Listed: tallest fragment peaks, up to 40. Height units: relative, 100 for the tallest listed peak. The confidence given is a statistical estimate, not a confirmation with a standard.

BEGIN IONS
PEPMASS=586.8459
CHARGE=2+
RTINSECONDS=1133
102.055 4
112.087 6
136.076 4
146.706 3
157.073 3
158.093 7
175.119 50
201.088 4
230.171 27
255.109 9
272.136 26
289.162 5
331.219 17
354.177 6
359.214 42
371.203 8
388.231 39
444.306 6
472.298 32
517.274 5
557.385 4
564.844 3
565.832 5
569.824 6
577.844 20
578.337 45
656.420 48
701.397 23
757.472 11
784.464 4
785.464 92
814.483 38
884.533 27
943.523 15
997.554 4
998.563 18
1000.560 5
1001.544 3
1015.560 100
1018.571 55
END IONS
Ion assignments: y1 at 175.119 | y2 at 289.162 | y3 at 388.231 | y4 at 517.274 | y6 at 701.397 | y7 at 814.483 | b1 at 359.214 | b2 at 472.298 | b4 at 656.420 | b5 at 785.464 | b6 at 884.533 | y1-17 at 158.093 | y2-17 at 272.136 | y3-17 at 371.203 | a1 at 331.219 | a2 at 444.306 | a3 at 557.385 | a5 at 757.472 | precursor-18^2 at 577.844 | precursor-17^2 at 578.337 | AE internal at 201.088 | Imm-E at 102.055 | Imm-R-17 at 112.087 | whole tag at 230.171
Candidate: [TMT6plex]-ELLAEVNR (confidence 0.99)
Modifications: a TMT 6/10/11-plex tag on the N-terminus
Chemical formula: C48[13C]4H90N13[15N]O16
Precursor mass error: +0.7 ppm
Intensity explained: 71%
Bonds covered: 6 of 7
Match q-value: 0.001
From protein: Acetyl-coenzyme A synthetase (CHLRE_07g353450v5, A8JFR9)
Protein positions: 123-130

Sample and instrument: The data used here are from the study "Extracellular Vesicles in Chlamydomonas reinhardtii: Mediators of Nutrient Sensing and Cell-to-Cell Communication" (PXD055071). Species: Chlamydomonas reinhardtii. Sample conditions: material: extracellular vesicles from culture medium. Digested with trypsin. The spectra come from Orbitrap Fusion, and fragmentation was by HCD.